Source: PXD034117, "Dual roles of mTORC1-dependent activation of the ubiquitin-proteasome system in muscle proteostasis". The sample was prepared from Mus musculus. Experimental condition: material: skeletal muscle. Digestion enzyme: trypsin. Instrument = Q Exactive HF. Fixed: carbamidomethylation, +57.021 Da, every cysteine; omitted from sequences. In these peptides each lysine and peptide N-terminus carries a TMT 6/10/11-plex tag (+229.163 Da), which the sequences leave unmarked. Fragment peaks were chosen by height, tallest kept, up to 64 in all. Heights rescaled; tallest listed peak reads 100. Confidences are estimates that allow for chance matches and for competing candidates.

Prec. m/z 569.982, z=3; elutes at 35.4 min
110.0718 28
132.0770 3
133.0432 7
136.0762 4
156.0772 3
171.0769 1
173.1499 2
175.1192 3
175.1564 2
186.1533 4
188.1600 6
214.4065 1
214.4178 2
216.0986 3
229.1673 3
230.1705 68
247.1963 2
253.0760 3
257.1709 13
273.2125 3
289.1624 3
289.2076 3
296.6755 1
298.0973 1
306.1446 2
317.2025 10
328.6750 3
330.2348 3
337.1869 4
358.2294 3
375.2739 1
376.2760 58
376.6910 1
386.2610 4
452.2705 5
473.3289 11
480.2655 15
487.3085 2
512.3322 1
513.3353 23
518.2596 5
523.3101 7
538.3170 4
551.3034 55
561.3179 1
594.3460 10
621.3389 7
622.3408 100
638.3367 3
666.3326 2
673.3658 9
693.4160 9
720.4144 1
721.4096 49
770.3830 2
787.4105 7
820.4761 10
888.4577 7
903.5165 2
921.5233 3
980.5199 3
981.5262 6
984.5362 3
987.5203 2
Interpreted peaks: 376.2760 = y1; 513.3353 = y2; 257.1709 = y2++; 673.3658 = y3; 337.1869 = y3++; 787.4105 = y4; 888.4577 = y5; 987.5203 = y6; 317.2025 = b1; 480.2655 = b2; 551.3034 = b3; 622.3408 = b4; 721.4096 = b5; 820.4761 = b6; 921.5233 = b7; 328.6750 = y3-NH3++; 770.3830 = y4-NH3; 903.5165 = b7-H2O; 289.2076 = a1; 452.2705 = a2; 523.3101 = a3; 594.3460 = a4; 693.4160 = a5; 216.0986 = internal TN; 298.0973 = internal CH; 306.1446 = internal YAA; 110.0718 = imm. H; 133.0432 = imm. C(cam); 136.0762 = imm. Y; 230.1705 = cleaved tag
Candidate: SYAAVVTNCHK [99%]
Elemental formula: C69[13C]8H124N18[15N]2O21S
Calculated monoisotopic mass: 1706.9180 Da
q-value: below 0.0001
Residues whose order the peaks leave open: none